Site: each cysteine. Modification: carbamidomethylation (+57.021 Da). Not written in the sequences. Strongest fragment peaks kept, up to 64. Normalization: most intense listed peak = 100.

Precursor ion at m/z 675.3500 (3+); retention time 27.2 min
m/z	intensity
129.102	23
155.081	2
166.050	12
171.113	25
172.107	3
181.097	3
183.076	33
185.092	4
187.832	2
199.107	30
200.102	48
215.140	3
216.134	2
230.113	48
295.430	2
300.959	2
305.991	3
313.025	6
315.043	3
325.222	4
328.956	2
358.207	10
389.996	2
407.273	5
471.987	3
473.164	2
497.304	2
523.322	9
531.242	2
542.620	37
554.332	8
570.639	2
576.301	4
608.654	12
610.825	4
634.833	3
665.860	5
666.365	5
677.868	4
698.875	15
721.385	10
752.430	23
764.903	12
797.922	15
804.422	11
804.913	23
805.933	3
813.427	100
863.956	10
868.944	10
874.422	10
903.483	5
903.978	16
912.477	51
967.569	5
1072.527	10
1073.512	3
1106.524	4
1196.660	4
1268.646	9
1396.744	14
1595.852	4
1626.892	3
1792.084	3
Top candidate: AQPTPSSSATQSKPTPVKPN selected as M+1
Est. probability: 90%
Competing matches: n/a
Modifications: none | Elemental formula: C86H143N25O31 | Matched intensity: 65% | Bond coverage: 11 of 19 | Protein match: WD repeat-containing protein 5 (WDR5, P61964) | Residues: 15-34 | Measured neutral mass: 2023.028 Da (M+1 peak) | Order not shown by the fragments: A1-Q2, S8-A9, T10-K13, P14-T15, P16-V17, P19-N20
Ions assigned: 230.11 (y2) | 358.21 (y3) | 554.33 (y5) | 752.43 (y7) | 1196.66 (y11) | 677.87 (y13(2+)) | 721.39 (y14(2+)) | 764.90 (y15(2+)) | 813.43 (y16(2+)) | 863.96 (y17(2+)) | 576.30 (y17(3+)) | 912.48 (y18(2+)) | 608.65 (y18(3+)) | 200.10 (b2) | 804.42 (y16-18(2+)) | 804.91 (y16-17(2+)) | 183.08 (b2-17) | 172.11 (a2) | 171.11 (int. PT-28) | 181.10 (int. PT-18) | 185.09 (int. PS) | 199.11 (int. PT) | 216.13 (int. SK) | 325.22 (int. PVK) | 523.32 (int. PTPVK) | 531.24 (int. PSSSAT)

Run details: Species of origin: Homo sapiens. Precursor fragmentation: HCD.